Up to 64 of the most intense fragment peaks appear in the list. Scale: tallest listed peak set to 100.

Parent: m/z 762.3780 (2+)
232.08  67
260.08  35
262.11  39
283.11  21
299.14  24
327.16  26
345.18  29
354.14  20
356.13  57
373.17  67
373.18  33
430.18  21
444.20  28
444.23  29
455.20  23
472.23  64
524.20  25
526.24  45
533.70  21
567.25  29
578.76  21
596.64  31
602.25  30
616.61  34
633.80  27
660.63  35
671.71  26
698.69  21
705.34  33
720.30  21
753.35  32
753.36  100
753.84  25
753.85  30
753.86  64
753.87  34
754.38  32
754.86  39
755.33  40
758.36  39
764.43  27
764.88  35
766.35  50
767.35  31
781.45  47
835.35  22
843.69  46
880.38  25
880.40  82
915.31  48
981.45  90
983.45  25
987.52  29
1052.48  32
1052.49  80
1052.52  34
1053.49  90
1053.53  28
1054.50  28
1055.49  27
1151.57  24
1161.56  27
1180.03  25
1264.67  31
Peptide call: QMIVATNK[GG]FDDK
ID confidence: 99%
Also possible: n/a
Elemental formula: C65H106N18O22S
Precursor mass error: -2.3 ppm
Bonds covered: 8 of 11
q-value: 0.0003
Order not fixed by the main ion series: Q1-M2, F9-D10, D11-K12
Peak identities:
262.11	y2 +DK
524.20	y4 +FD
766.35	y5 +K[GG]
880.40	y6 +N
981.45	y7 +T
1052.49	y8 +A
1151.57	y9 +V
1264.67	y10 +I
260.08	b2 +QM
373.17	b3 +I
472.23	b4 +V
758.36	b7 +ATN
567.25	y9-H2O++
356.13	b3-NH3
455.20	b4-NH3
526.24	b5-NH3
983.45	b8-NH3
232.08	a2
345.18	a3
444.23	a4
753.36	p-H2O++
767.35	y5 iso1

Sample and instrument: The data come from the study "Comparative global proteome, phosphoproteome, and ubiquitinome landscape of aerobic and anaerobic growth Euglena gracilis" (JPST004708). The sample derives from Euglena gracilis. Experimental condition: strain: NIES-48; material: cells; treatment: anaerobic (sealed, dark, no shaking, 2 days); medium: nitrogen-free modified Cramer-Myers medium pH 3.5; extract: K-epsilon-GG ubiquitin remnant peptide enrichment; method: timsTOF HT, 60 min gradient, DDA. Cleaved with trypsin. Fragment m/z values are accurate only to about 0.5.